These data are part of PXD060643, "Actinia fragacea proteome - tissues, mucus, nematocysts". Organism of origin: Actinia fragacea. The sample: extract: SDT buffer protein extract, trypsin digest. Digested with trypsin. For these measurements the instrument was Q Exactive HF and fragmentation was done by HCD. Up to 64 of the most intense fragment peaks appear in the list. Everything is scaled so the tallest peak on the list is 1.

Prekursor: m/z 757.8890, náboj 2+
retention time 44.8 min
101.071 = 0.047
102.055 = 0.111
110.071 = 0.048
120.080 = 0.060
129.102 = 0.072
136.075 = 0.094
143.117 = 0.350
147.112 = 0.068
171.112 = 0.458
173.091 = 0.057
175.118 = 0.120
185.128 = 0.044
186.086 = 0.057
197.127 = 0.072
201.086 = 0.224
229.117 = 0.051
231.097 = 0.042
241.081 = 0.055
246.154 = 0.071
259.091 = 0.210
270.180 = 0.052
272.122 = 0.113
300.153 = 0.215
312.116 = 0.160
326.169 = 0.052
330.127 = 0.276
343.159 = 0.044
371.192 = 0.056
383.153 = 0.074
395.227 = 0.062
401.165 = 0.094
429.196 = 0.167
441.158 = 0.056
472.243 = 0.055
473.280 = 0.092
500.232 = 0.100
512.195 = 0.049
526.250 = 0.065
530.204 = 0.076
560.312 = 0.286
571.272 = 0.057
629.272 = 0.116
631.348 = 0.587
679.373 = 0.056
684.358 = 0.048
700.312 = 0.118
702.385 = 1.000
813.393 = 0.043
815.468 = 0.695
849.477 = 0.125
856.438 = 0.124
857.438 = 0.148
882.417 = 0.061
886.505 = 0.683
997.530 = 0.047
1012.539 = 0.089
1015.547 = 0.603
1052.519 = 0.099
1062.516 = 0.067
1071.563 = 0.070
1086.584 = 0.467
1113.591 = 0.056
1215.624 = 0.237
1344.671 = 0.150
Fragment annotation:
ion	m/z
immonium E	102.055
a2	143.117
b2	171.112
int EA-CO	173.091
y1	175.118
int AL	185.128
int EA	201.086
int VE	229.117
int EE-CO	231.097
int EE-H2O	241.081
y2	246.154
int EE	259.091
int AEA	272.122
b3	300.153
int EEA-H2O	312.116
int EEA	330.127
int EAEA	401.165
b4	429.196
y4	473.280
b5	500.232
y5	560.312
b6	629.272
y6	631.348
b7	700.312
y7	702.385
b8	813.393
y8	815.468
y9	886.505
y10-H2O	997.530
y10	1015.547
y11	1086.584
y12	1215.624
y13	1344.671
Possible peptides: {"AVEEAEALAASNLAR": 0.99}
Modified residues: none
Chemical formula: C63H107N19O24
Error: -6.7 ppm
Intensity explained: 79%
Cleavages seen: 12 of 14
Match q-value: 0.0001
Measured neutral mass: 1513.763 Da
Order taken from the database: A1-V2, N12-L13